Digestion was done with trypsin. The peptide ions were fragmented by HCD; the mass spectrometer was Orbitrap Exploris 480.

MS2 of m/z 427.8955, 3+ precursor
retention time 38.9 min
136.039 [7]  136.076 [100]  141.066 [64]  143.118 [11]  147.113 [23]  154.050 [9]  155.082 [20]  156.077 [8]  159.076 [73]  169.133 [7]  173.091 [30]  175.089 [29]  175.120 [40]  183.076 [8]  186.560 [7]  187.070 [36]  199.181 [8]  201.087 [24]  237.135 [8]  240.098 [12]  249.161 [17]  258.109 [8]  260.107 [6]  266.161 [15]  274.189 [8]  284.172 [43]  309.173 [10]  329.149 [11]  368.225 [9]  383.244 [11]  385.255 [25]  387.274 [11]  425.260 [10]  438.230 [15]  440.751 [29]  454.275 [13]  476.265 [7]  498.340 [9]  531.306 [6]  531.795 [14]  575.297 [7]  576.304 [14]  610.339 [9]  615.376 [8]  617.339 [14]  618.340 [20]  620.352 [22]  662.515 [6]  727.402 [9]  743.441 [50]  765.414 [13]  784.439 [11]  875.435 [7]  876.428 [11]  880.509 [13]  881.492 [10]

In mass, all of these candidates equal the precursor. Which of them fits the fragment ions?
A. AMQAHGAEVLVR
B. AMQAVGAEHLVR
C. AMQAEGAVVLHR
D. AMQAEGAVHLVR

A fits best.

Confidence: 0.99
Marked peaks: 175.089 [a2]; 175.120 [y1]; 240.098 [int. GAE-H2O]; 258.109 [int. GAE]; 274.189 [y2]; 387.274 [y3]; 440.751 [y8++]; 476.265 [y9++]; 531.306 [y10-H2O++]; 531.795 [y10-NH3++]; 615.376 [y5]; 743.441 [y7]; 880.509 [y8]